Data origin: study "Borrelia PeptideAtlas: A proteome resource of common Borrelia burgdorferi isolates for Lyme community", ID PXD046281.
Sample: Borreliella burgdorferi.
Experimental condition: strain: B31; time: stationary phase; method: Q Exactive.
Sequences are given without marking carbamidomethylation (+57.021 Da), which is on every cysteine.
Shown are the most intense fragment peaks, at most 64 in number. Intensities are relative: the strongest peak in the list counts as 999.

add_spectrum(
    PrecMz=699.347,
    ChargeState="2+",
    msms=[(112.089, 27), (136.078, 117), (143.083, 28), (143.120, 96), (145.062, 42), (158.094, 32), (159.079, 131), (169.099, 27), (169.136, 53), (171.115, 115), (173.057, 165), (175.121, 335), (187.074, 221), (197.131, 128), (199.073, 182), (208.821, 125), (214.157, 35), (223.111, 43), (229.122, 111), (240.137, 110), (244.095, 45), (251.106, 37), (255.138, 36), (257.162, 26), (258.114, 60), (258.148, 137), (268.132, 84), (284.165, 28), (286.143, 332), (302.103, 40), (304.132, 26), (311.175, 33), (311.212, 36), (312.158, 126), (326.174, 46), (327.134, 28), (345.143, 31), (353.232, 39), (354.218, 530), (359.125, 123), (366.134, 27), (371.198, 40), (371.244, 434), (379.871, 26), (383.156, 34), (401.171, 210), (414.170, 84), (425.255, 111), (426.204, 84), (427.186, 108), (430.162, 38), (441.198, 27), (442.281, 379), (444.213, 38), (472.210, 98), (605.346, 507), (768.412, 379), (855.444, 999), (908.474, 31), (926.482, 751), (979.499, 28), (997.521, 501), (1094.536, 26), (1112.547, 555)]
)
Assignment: LGN[+0.9840]DRFSRFER
Confidence in the match: confident
Modified residues: deamidation on N3
Annotated peaks: 175.121: y1, 286.143: b3, 401.171: b4, 258.148: a3, 171.115: b2, 143.120: a2, 268.132: b3-H2O, 383.156: b4-H2O, 158.094: y1-NH3, 112.089: imm(R-NH3), 1094.536: b9